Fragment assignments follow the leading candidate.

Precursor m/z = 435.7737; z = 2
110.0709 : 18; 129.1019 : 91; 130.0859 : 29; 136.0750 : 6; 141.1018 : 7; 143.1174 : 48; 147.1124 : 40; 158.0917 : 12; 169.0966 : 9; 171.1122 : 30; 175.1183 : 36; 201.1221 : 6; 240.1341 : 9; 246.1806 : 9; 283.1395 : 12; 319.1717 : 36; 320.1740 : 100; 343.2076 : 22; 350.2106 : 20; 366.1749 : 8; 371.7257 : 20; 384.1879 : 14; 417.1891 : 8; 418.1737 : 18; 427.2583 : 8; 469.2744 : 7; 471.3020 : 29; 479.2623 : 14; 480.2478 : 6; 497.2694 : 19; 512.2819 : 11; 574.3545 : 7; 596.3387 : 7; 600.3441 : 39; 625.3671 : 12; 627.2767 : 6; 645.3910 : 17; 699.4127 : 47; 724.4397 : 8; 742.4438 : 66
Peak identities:
y(1): 147.1124
y(2): 246.1806
y(5): 574.3545
y(6): 645.3910
y(7): 742.4438
y(7)^2+: 371.7257
b(5): 512.2819
b(6): 625.3671
b(7): 724.4397
y(1)-18: 129.1019
y(1)-17: 130.0859
prec-17^2+: 427.2583
internal-PAN: 283.1395
internal-PANT: 384.1879
internal-PANTL: 497.2694
internal-PANTLV: 596.3387
Peptide: KPANTLVK
Estimated confidence: high
Share of listed intensity explained: 41% | Backbone bonds with an ion: 6 of 7 | Protein: ATPase MORC2 (MORC2, Q9Y6X9) | Location: 676-683 | Species: Homo sapiens | Precursor neutral mass: 869.533 Da | Order not shown by the fragments: N4-T5

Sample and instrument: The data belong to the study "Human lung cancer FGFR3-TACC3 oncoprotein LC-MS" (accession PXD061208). The analysed material came from Homo sapiens. RIPA lysis, anti-FLAG M2 bead immunoprecipitation, FASP trypsin digestion; nanoLC (C18, 60 min gradient) on Orbitrap Exploris 480 with FAIMS (-40/-60 V), DDA HCD, label-free. Experimental condition: strain: A549; material: cell lysate immunoprecipitate; genotype: FGFR3 overexpression; extract: anti-FLAG immunoprecipitation. Enzyme used for proteolysis: trypsin. Spectra were acquired by HCD fragmentation; the instrument was Orbitrap Exploris 480.